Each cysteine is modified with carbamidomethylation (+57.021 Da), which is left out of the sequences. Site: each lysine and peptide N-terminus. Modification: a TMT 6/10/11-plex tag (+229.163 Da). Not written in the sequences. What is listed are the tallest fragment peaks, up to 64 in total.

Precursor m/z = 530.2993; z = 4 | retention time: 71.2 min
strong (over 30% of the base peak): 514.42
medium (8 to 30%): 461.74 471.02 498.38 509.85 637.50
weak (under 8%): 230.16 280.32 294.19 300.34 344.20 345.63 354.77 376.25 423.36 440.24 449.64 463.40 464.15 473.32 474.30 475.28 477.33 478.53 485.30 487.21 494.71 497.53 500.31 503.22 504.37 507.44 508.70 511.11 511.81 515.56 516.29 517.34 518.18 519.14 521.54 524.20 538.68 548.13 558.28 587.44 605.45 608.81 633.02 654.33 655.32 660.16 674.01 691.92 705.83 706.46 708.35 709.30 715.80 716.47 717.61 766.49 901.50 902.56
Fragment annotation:
376.25: y(1) +K
477.33: y(2) +T
708.35: y(4) +AC
471.02: b(9)+++
637.50: b(8)++ or y(3)
478.53: y(2) 13C
709.30: y(4) 13C
Sequence: KPNM(+15.99)VTAGHACTK 0.98
Elemental formula: C82[13C]12H159N22[15N]3O25S2 | Share of listed intensity explained: 14% | Bonds covered: 3 of 12 | Source protein: Fructose-bisphosphate aldolase (Aldob, F7FHU2) | Species: Rattus norvegicus | Observed mass: 2117.168 Da | Peptide ends: one end was not made by the enzyme | Residues the ladder does not order: K1-H9, A10-C11

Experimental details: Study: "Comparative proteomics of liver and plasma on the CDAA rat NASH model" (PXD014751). Sample origin: Rattus norvegicus. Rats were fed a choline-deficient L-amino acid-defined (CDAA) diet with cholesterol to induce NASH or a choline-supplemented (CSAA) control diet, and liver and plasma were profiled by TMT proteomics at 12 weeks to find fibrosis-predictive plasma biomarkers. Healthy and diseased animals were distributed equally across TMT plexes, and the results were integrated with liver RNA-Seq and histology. Recorded for this sample: strain: Han Wistar (RjHan:WI); time: 12 weeks on diet; diet: CDAA and CSAA animals mixed in one TMT plex. The digestion used trypsin. Instrument and fragmentation method: Orbitrap Fusion Lumos, CID. The fragment scans are low resolution (about ±0.5 m/z).